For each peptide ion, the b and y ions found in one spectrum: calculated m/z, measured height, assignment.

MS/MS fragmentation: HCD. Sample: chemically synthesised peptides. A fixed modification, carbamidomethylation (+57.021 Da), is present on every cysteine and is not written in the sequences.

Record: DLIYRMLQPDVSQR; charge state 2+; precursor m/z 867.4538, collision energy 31
#1 175.119 (235) (y1)
#2 229.118 (118) (b2)
#3 342.202 (118) (b3)
#4 489.278 (999) (y4)
#5 661.367 (118) (b5)
#6 701.358 (294) (y6)
#7 809.940 (881) (y13++)
#8 829.416 (59) (y7)
#9 905.491 (59) (b7)
#10 942.500 (59) (y8)
#11 1033.550 (294) (b8)
#12 1073.541 (176) (y9)
#13 1245.630 (646) (b10)

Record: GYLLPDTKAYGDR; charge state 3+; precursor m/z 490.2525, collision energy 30
#1 175.119 (90) (y1)
#2 221.092 (200) (b2)
#3 334.176 (160) (b3)
#4 347.167 (40) (y3)
#5 355.185 (20) (y6++)
#6 405.709 (140) (y7++)
#7 463.222 (60) (y8++)
#8 510.231 (80) (y4)
#9 511.749 (999) (y9++)
#10 568.291 (220) (y10++)
#11 581.268 (180) (y5)
#12 624.833 (60) (y11++)
#13 709.363 (40) (y6)
#14 810.410 (80) (y7)
#15 925.437 (50) (y8)
#16 1022.490 (90) (y9)

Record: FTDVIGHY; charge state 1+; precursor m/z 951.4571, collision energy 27
#1 249.123 (30) (b2)
#2 319.140 (669) (y2)
#3 364.150 (210) (b3)
#4 376.162 (999) (y3)
#5 463.219 (210) (b4)
#6 489.246 (410) (y4)
#7 576.303 (40) (b5)
#8 588.314 (170) (y5)
#9 633.324 (70) (b6)
#10 703.341 (90) (y6)
#11 770.383 (569) (b7)
#12 804.389 (40) (y7)

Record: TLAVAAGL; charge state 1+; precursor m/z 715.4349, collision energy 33
#1 189.123 (130) (y2)
#2 215.139 (400) (b2)
#3 260.160 (110) (y3)
#4 286.176 (999) (b3)
#5 331.198 (100) (y4)
#6 385.245 (190) (b4)
#7 456.282 (120) (b5)
#8 501.303 (40) (y6)
#9 527.319 (50) (b6)

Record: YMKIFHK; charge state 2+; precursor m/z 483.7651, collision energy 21
#1 147.113 (340) (y1)
#2 284.172 (110) (y2)
#3 295.111 (380) (b2)
#4 336.713 (290) (y5++)
#5 402.233 (230) (y6++)
#6 410.712 (90) (b6++)
#7 423.206 (80) (b3)
#8 431.240 (200) (y3)
#9 536.290 (140) (b4)
#10 544.324 (390) (y4)
#11 672.419 (999) (y5)
#12 683.359 (80) (b5)
#13 803.460 (170) (y6)
#14 820.417 (390) (b6)

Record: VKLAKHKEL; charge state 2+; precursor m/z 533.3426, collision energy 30
#1 228.171 (490) (b2)
#2 341.255 (120) (b3)
#3 389.239 (150) (y3)
#4 419.761 (200) (y7++)
#5 467.795 (509) (b8++)
#6 483.808 (619) (y8++)
#7 526.298 (330) (y4)
#8 654.393 (220) (y5)
#9 725.430 (290) (y6)
#10 805.541 (120) (b7)
#11 838.515 (999) (y7)

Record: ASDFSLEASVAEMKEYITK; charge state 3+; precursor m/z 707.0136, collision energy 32
#1 147.113 (340) (y1)
#2 159.076 (529) (b2)
#3 248.160 (829) (y2)
#4 274.103 (719) (b3)
#5 361.245 (180) (y3)
#6 508.204 (70) (b5)
#7 524.308 (180) (y4)
#8 556.786 (100) (y9++)
#9 606.321 (80) (y10++)
#10 649.837 (200) (y11++)
#11 653.350 (200) (y5)
#12 685.355 (799) (y12++)
#13 749.877 (849) (y13++)
#14 781.445 (180) (y6)
#15 806.419 (529) (y14++)
#16 849.935 (999) (y15++)
#17 912.486 (260) (y7)
#18 923.469 (490) (y16++)
#19 980.982 (320) (y17++)
#20 1024.498 (80) (y18++)
#21 1041.529 (410) (y8)
#22 1112.566 (909) (y9)
#23 1211.634 (270) (y10)
#24 1298.666 (460) (y11)
#25 1369.703 (330) (y12)
#26 1498.746 (180) (y13)

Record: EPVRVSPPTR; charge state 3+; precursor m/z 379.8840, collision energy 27
#1 175.119 (80) (y1)
#2 235.640 (200) (y4++)
#3 276.167 (30) (y2)
#4 373.219 (539) (y3)
#5 406.741 (160) (y7++)
#6 456.275 (70) (y8++)
#7 470.272 (999) (y4)
#8 504.801 (40) (y9++)
#9 557.304 (90) (y5)
#10 656.373 (10) (y6)

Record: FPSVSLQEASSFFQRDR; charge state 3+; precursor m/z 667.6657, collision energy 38
#1 175.119 (539) (y1)
#2 245.128 (230) (b2)
#3 290.146 (80) (y2)
#4 332.160 (110) (b3)
#5 431.229 (20) (b4)
#6 434.725 (20) (y6++)
#7 478.241 (30) (y7++)
#8 521.757 (60) (y8++)
#9 557.275 (410) (y9++)
#10 621.797 (160) (y10++)
#11 685.826 (310) (y11++)
#12 721.374 (20) (y5)
#13 742.368 (270) (y12++)
#14 785.884 (949) (y13++)
#15 835.418 (410) (y14++)
#16 878.934 (999) (y15++)
#17 927.461 (150) (y16++)
#18 955.474 (20) (y7)
#19 1042.506 (30) (y8)
#20 1113.544 (30) (y9)
#21 1242.586 (30) (y10)
#22 1370.645 (20) (y11)

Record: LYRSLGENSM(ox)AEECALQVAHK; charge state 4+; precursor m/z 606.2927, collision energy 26
#1 147.113 (118) (y1)
#2 277.155 (39) (b2)
#3 284.172 (137) (y2)
#4 291.672 (59) (y5++)
#5 317.190 (20) (b5++)
#6 348.214 (39) (y6++)
#7 355.209 (157) (y3)
#8 410.222 (98) (b7++)
#9 433.256 (59) (b3)
#10 454.277 (215) (y4)
#11 463.747 (59) (y8++)
#12 467.243 (176) (b8++)
#13 497.231 (235) (y13+++)
#14 510.759 (215) (b9++)
#15 520.288 (59) (b4)
#16 528.269 (196) (y9++)
#17 535.245 (118) (y14+++)
#18 582.336 (353) (y5)
#19 584.277 (118) (b10++)
#20 592.790 (313) (y10++)
#21 619.795 (98) (b11++)
#22 628.309 (999) (y11++)
#23 633.372 (215) (b5)
#24 684.317 (20) (b12++)
#25 690.393 (157) (b6)
#26 695.420 (235) (y6)
#27 701.826 (490) (y12++)
#28 716.005 (98) (y19+++)
#29 745.342 (431) (y13++)
#30 766.457 (137) (y7)
#31 770.360 (176) (y20+++)
#32 802.364 (255) (y14++)
#33 819.436 (490) (b7)
#34 828.853 (20) (b14++)
#35 864.372 (39) (b15++)
#36 895.396 (59) (y16++)
#37 926.488 (118) (y8)
#38 933.479 (294) (b8)
#39 1020.511 (59) (b9)
#40 1055.530 (78) (y9)
#41 1184.573 (20) (y10)

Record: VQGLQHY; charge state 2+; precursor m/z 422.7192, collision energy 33
#1 182.081 (60) (y1)
#2 228.134 (180) (b2)
#3 280.645 (20) (y4++)
#4 285.156 (50) (b3)
#5 319.140 (999) (y2)
#6 373.185 (20) (y6++)
#7 447.199 (100) (y3)
#8 560.283 (50) (y4)
#9 617.304 (450) (y5)
#10 745.363 (40) (y6)

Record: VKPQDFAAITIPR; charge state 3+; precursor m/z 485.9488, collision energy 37
#1 175.119 (110) (y1)
#2 228.171 (20) (b2)
#3 272.172 (290) (y2)
#4 385.256 (120) (y3)
#5 486.303 (999) (y4)
#6 568.309 (30) (b5)
#7 599.388 (190) (y5)
#8 670.425 (140) (y6)
#9 741.462 (40) (y7)
#10 857.452 (40) (b8)
#11 888.530 (10) (y8)
#12 1003.557 (20) (y9)

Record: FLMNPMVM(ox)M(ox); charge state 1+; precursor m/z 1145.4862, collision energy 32
#1 166.053 (148) (y1)
#2 261.160 (340) (b2)
#3 313.089 (783) (y2)
#4 412.157 (397) (y3)
#5 506.243 (114) (b4)
#6 603.296 (136) (b5)
#7 640.250 (999) (y5)
#8 734.336 (102) (b6)